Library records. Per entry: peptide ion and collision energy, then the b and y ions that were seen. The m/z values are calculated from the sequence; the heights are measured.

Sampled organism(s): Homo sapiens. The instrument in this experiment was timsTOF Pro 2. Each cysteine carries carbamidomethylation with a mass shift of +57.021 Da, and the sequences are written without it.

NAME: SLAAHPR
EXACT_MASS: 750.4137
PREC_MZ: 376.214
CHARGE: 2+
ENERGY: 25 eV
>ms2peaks
201.123 ... 761 "b2"
272.172 ... 229 "y2"
409.231 ... 1000 "y3"
480.257 ... 816 "b5"
480.268 ... 550 "y4"
551.305 ... 908 "y5"
577.309 ... 725 "b6"
664.389 ... 239 "y6"
$$$$

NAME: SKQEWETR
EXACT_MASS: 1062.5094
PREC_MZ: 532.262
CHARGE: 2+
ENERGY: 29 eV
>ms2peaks
276.167 ... 564 "y2"
344.193 ... 100 "b3"
405.209 ... 386 "y3"
473.235 ... 421 "b4"
591.289 ... 364 "y4"
659.315 ... 486 "b5"
720.331 ... 271 "y5"
788.357 ... 350 "b6"
848.390 ... 1000 "y6"
$$$$

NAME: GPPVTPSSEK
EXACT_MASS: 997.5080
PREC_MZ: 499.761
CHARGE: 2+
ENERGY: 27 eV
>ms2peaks
252.134 ... 77 "b3"
351.203 ... 137 "b4"
363.187 ... 156 "y3"
450.219 ... 213 "y4"
547.272 ... 324 "y5"
549.303 ... 122 "b6"
636.335 ... 60 "b7"
648.320 ... 585 "y6"
723.367 ... 110 "b8"
747.388 ... 319 "y7"
844.441 ... 1000 "y8"
852.410 ... 48 "b9"
$$$$

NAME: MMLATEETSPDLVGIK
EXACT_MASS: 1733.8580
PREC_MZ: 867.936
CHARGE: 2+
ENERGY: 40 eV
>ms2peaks
263.088 ... 676 "b2"
317.218 ... 750 "y3"
376.172 ... 824 "b3"
416.287 ... 618 "y4"
447.209 ... 912 "b4"
548.257 ... 1000 "b5"
677.300 ... 309 "b6"
741.451 ... 868 "y7"
806.342 ... 574 "b7"
828.483 ... 588 "y8"
907.390 ... 397 "b8"
929.530 ... 765 "y9"
994.422 ... 809 "b9"
1058.573 ... 882 "y10"
1187.615 ... 309 "y11"
1288.663 ... 603 "y12"
1359.700 ... 868 "y13"
$$$$

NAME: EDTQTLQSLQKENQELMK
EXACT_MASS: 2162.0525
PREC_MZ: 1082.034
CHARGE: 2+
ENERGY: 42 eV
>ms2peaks
575.231 ... 782 "b5"
688.315 ... 577 "b6"
762.381 ... 1000 "y6"
891.424 ... 346 "y7"
1147.578 ... 667 "y9"
$$$$

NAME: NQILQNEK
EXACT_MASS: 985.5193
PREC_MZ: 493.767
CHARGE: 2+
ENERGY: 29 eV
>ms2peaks
243.109 ... 141 "b2"
276.155 ... 83 "y2"
356.193 ... 133 "b3"
390.198 ... 205 "y3"
469.277 ... 114 "b4"
518.257 ... 377 "y4"
597.336 ... 48 "b5"
631.341 ... 1000 "y5"
711.378 ... 51 "b6"
744.425 ... 579 "y6"
840.421 ... 48 "b7"
872.484 ... 48 "y7"
$$$$

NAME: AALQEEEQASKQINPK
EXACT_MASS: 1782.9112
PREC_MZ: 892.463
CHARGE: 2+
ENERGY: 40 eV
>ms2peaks
244.166 ... 1000 "y2"
358.208 ... 132 "y3"
471.293 ... 829 "y4"
513.267 ... 579 "b5"
599.351 ... 671 "y5"
642.309 ... 368 "b6"
771.352 ... 579 "b7"
814.478 ... 566 "y7"
899.411 ... 737 "b8"
970.448 ... 895 "b9"
1013.574 ... 342 "y9"
1142.616 ... 303 "y10"
1426.717 ... 645 "b13"
$$$$

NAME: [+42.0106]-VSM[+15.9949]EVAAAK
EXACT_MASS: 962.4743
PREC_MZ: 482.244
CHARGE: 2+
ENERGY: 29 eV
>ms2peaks
218.150 ... 379 "y2"
289.187 ... 506 "y3"
376.154 ... 144 "b3"
459.293 ... 425 "y5"
604.265 ... 586 "b5"
675.302 ... 1000 "b6"
746.339 ... 63 "b7"
817.376 ... 115 "b8"
$$$$

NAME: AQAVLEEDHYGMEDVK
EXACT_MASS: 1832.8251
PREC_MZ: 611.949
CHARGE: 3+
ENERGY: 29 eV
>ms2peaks
200.103 ... 208 "b2"
246.181 ... 142 "y2"
271.140 ... 254 "b3"
361.208 ... 241 "y3"
370.208 ... 182 "b4"
483.293 ... 135 "b5"
489.721 ... 218 "y8(2+)"
490.251 ... 205 "y4"
611.756 ... 158 "y10(2+)"
612.335 ... 178 "b6"
621.291 ... 188 "y5"
676.277 ... 356 "y11(2+)"
678.313 ... 135 "y6"
732.819 ... 667 "y12(2+)"
782.353 ... 512 "y13(2+)"
794.833 ... 327 "b14(2+)"
817.872 ... 1000 "y14(2+)"
841.376 ... 224 "y7"
844.367 ... 221 "b15(2+)"
856.405 ... 211 "b8"
881.901 ... 214 "y15(2+)"
978.435 ... 36 "y8"
1093.462 ... 149 "y9"
1222.505 ... 149 "y10"
1351.547 ... 76 "y11"
1464.631 ... 69 "y12"
$$$$

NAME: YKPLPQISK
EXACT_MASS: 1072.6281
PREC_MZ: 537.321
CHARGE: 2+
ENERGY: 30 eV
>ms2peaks
234.145 ... 64 "y2"
292.166 ... 152 "b2"
347.229 ... 73 "y3"
475.287 ... 43 "y4"
502.302 ... 35 "b4"
572.340 ... 430 "y5"
685.424 ... 149 "y6"
727.414 ... 88 "b6"
782.477 ... 1000 "y7"
910.572 ... 154 "y8"
927.530 ... 97 "b8"
$$$$

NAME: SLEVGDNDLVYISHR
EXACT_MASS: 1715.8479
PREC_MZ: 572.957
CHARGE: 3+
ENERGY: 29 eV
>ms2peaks
330.166 ... 236 "b3"
387.716 ... 201 "y6(2+)"
399.210 ... 312 "y3"
429.234 ... 253 "b4"
512.294 ... 174 "y4"
644.818 ... 607 "y11(2+)"
675.357 ... 1000 "y5"
694.352 ... 757 "y12(2+)"
715.326 ... 38 "b7"
758.873 ... 333 "y13(2+)"
774.426 ... 229 "y6"
830.353 ... 184 "b8"
887.510 ... 188 "y7"
943.437 ... 132 "b9"
1002.537 ... 42 "y8"
1288.628 ... 125 "y11"
$$$$

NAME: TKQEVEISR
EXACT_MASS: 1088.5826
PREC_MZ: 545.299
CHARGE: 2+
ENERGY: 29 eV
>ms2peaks
230.150 ... 413 "b2"
262.151 ... 175 "y2"
358.208 ... 337 "b3"
375.235 ... 265 "y3"
487.251 ... 200 "b4"
504.278 ... 345 "y4"
586.320 ... 235 "b5"
603.346 ... 363 "y5"
715.362 ... 238 "b6"
732.389 ... 530 "y6"
828.446 ... 25 "b7"
860.447 ... 1000 "y7"
$$$$

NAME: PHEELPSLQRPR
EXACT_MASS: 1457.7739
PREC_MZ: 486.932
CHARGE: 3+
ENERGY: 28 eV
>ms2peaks
235.119 ... 406 "b2"
272.172 ... 478 "y2"
364.162 ... 122 "b3"
427.254 ... 694 "y7(2+)"
483.796 ... 317 "y8(2+)"
548.317 ... 422 "y9(2+)"
556.331 ... 222 "y4"
606.288 ... 272 "b5"
612.838 ... 1000 "y10(2+)"
669.415 ... 72 "y5"
681.368 ... 661 "y11(2+)"
756.448 ... 244 "y6"
790.373 ... 222 "b7"
853.500 ... 350 "y7"
1095.627 ... 167 "y9"
$$$$

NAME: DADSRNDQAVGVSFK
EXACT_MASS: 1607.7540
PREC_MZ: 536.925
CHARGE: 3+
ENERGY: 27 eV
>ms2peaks
294.181 ... 23 "y2"
302.098 ... 134 "b3"
330.141 ... 153 "b6(2+)"
354.208 ... 102 "y7(2+)"
381.213 ... 269 "y3"
387.654 ... 171 "b7(2+)"
451.684 ... 323 "b8(2+)"
480.282 ... 166 "y4"
487.202 ... 212 "b9(2+)"
537.303 ... 440 "y5"
545.231 ... 102 "b5"
610.823 ... 141 "y11(2+)"
636.372 ... 626 "y6"
654.339 ... 246 "y12(2+)"
659.274 ... 23 "b6"
707.409 ... 392 "y7"
711.852 ... 1000 "y13(2+)"
747.371 ... 198 "y14(2+)"
774.301 ... 492 "b7"
835.467 ... 144 "y8"
902.360 ... 214 "b8"
950.494 ... 123 "y9"
973.397 ... 260 "b9"
$$$$